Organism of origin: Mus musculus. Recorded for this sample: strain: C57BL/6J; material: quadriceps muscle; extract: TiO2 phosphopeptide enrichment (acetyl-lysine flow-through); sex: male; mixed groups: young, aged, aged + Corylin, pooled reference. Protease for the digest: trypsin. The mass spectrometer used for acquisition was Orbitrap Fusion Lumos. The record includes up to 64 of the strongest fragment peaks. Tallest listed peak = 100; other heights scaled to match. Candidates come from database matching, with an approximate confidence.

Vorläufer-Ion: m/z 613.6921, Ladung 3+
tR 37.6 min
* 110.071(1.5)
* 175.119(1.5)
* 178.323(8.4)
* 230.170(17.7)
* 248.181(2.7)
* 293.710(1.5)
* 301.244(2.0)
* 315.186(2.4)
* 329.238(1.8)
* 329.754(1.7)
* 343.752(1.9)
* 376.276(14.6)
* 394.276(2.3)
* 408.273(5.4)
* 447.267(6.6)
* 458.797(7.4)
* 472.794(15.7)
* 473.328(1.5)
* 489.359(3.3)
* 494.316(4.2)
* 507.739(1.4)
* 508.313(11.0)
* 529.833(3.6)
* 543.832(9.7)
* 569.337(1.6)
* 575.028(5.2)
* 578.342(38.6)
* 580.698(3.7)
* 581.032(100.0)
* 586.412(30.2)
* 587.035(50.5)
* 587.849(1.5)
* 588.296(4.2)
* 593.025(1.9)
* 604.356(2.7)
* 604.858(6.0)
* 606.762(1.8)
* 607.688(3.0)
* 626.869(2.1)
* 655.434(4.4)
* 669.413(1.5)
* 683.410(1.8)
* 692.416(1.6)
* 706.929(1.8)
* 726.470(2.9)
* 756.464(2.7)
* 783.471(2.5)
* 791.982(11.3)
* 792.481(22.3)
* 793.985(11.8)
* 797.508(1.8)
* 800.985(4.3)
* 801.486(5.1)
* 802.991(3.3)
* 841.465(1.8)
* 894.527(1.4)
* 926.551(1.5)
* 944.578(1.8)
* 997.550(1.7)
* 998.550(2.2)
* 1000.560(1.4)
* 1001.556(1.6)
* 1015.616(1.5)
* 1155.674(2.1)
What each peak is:
376.276  y1 +K[TMT6plex]
489.359  y2 +L
586.412  y3 +P
293.710  y3++
329.238  b1 +[TMT6plex]-V
343.752  b2++ +K[TMT6plex]
408.273  b3++ +E
944.578  b4 +E
472.794  b4++
1015.616  b5 +A
508.313  b5++
543.832  b6++ +A
655.434  y4-H3PO4
726.470  y5-H3PO4
797.508  y6-H3PO4
926.551  y7-H3PO4
706.929  y9-H3PO4++
1155.674  b7-H3PO4
578.342  b7-H3PO4++
626.869  b8-H3PO4++
683.410  b9-H3PO4++
301.244  a1
581.032  p-H3PO4+++
607.688  p-H2O+++
230.170  whole tag
Putative IDs:
* [TMT6plex]-VK[TMT6plex]EEAAS[Phospho]PLK[TMT6plex] (almost certain, 99%)
Formula: C71[13C]12H143N15[15N]3O25P | Calculated monoisotopic mass: 1838.0523 Da | Share of listed intensity explained: 58% | Backbone bonds with an ion: 9 of 9 | Residues the ladder does not order: none